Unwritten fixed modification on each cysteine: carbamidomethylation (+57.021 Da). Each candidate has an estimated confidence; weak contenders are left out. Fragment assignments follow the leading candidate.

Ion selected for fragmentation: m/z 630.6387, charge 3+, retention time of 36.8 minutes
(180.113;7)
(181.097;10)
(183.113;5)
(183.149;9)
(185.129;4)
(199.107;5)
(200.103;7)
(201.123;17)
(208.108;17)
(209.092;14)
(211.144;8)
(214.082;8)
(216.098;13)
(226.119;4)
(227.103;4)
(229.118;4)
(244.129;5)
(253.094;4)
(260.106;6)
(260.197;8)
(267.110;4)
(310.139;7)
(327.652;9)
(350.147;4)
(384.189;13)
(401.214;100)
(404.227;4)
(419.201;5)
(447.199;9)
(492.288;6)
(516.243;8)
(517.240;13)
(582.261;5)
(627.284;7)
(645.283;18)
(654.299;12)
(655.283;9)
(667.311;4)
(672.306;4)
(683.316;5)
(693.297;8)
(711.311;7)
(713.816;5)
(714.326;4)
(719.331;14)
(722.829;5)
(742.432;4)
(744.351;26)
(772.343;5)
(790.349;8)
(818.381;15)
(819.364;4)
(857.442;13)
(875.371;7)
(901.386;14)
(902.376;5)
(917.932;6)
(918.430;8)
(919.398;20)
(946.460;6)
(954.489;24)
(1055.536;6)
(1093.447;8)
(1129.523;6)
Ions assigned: y3+ (401.214) | y4+ (516.243) | y5+ (645.283) | y6+ (744.351) | y7+ (857.442) | y8+ (954.489) | y9+ (1055.536) | b2+ (226.119) | b6+ (672.306) | b9++ (517.240) | y3-NH3+ (384.189) | b2-H2O+ (208.108) | b2-NH3+ (209.092) | b6-H2O+ (654.299) | b6-NH3+ (655.283) | b6-H2O++ (327.652) | b8-NH3+ (919.398) | b10-NH3+ (1129.523) | internal-TP-H2O (181.097) | internal-PL-CO (183.149) | internal-TP (199.107) | internal-VE-CO (201.123) | internal-PL (211.144) | internal-PE (227.103) | internal-VE (229.118) | internal-DH (253.094) | internal-PPD (310.139) | internal-PDH (350.147) | internal-PPDH (447.199) | internal-PPDHYT (711.311)
Best match: QPPPDHYTPLVEDPER
Probability: 0.99
Modified residues: none
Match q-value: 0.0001
Protein match: EF-hand domain-containing protein (LMXM_34_4060, E9B6T5)
Residues whose order the peaks leave open: Q1-P2, P3-H6, P14-R16

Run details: The material is from Leishmania mexicana MHOM/GT/2001/U1103. Proteins were proteolysed with trypsin. Fragment spectra were generated by HCD and measured on Q Exactive.